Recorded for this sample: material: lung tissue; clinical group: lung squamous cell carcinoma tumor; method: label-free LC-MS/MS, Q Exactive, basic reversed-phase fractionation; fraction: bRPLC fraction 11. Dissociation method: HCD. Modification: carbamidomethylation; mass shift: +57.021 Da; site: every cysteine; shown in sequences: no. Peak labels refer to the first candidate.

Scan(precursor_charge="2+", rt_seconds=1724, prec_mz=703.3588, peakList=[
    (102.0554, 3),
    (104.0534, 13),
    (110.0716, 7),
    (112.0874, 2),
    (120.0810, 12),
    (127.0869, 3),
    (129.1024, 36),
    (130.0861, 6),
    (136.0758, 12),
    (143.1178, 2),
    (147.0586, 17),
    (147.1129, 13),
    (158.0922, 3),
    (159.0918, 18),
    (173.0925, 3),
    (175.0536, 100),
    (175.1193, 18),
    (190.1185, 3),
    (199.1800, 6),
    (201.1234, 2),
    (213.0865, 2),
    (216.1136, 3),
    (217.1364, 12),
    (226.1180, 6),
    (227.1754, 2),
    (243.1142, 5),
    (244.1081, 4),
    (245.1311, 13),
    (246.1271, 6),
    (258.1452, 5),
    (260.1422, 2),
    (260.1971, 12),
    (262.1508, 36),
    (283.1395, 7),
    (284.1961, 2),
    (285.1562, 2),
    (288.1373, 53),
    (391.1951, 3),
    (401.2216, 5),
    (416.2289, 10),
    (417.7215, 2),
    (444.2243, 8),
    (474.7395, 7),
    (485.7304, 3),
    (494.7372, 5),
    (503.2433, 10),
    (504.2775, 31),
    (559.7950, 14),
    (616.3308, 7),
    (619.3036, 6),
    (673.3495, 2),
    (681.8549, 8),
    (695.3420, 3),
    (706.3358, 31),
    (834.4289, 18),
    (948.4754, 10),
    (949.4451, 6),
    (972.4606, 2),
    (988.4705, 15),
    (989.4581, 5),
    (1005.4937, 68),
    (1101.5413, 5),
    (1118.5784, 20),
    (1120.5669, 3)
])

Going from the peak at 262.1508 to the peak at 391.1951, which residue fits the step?
Gap 129.0443: glutamate (E), residue mass 129.0426.

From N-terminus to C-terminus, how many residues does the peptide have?
The peptide is 12 residues long.

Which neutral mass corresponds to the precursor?
The value is 1404.703 Da, the product of (m/z − 1.00728) and 2.

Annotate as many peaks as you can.
102.06 immonium E, 104.05 immonium M, 112.09 immonium R-NH3, 147.06 a1, 158.09 y1-NH3, 175.05 b1, 175.12 y1, 199.18 int. LI-CO, 227.18 int. LI, 260.14 a2, 262.15 y2, 284.20 int. LIG, 285.16 int. IGN, 288.14 b2, 391.20 y3, 401.22 b3, 417.72 y7²⁺, 474.74 y8²⁺, 494.74 y9-NH3²⁺, 504.28 y4, 559.80 y10²⁺, 616.33 y11²⁺, 619.30 y5, 706.34 y6, 834.43 y7, 948.48 y8, 988.47 y9-NH3, 1005.49 y9, 1101.54 y10-NH3, 1118.58 y10

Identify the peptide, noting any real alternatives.
  (+43.01)-MLIGNKSDLESR (confidence 0.99)

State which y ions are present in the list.
y1, y2, y3, y4, y5, y6, y7, y8, y9, y10 and y11.

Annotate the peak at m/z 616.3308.
At m/z 616.3308 the ion is y11²⁺, which denotes the last 11 residues (LIGNKSDLESR), charge 2+.